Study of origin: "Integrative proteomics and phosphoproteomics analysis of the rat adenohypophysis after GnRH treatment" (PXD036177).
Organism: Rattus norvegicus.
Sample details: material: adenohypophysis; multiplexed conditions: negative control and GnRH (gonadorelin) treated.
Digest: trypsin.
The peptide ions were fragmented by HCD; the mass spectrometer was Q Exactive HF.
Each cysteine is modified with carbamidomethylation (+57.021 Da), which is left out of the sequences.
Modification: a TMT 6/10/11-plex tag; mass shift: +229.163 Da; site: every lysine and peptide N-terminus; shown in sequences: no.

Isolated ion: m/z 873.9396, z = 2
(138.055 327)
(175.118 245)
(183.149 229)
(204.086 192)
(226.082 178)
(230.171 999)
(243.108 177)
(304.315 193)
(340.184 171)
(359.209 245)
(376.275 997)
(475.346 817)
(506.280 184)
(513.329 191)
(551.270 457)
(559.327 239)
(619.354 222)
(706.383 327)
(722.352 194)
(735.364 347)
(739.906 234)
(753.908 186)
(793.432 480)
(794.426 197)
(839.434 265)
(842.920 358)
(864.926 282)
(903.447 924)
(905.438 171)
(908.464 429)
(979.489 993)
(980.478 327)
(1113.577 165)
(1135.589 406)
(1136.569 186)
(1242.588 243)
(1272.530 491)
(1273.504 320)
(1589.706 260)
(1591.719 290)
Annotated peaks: y1 376.275 | y2 475.346 | b1 359.209 | b2 506.280 | b4 722.352 | b9 1272.530 | prec-H2O++ 864.926 | whole tag 230.171
What it could be:
#1 EFSESTCSDVK [0.99]
Formula: C68[13C]8H121N15[15N]2O27S